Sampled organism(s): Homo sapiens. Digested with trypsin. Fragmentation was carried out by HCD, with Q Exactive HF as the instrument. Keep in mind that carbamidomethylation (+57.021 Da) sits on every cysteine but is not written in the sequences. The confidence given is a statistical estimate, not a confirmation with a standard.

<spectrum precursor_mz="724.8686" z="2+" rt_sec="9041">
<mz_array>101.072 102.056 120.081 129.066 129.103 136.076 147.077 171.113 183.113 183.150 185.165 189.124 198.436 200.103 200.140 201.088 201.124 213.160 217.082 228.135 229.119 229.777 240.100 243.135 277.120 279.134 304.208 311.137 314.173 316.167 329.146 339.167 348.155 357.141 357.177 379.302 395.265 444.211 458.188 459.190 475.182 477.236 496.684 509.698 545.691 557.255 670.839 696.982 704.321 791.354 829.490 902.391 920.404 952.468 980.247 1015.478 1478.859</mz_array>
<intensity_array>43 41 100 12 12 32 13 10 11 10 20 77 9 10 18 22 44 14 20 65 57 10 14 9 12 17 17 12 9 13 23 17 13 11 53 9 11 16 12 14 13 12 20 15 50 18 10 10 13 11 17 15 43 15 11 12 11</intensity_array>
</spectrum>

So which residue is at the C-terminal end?
Alanine, i.e. A.

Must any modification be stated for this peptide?
None.

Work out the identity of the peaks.
y2: 189.124
b2: 229.119
b3: 357.177
b5: 557.255
b6: 704.321
b7: 791.354
b8: 920.404
y2-H2O: 171.113
b3-H2O: 339.167
b8-H2O: 902.391
b9-H2O: 1015.478
a2: 201.124
internal EQA-H2O: 311.137
internal EQA: 329.146
internal AEF: 348.155
internal SELN: 444.211
internal EQAE: 458.188
internal FSEL: 477.236
Q immonium: 101.072
E immonium: 102.056
F immonium: 120.081

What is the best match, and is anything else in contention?
VEQAEFSELNLVA, firm

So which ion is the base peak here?
m/z 120.081: F immonium, the immonium ion of phenylalanine.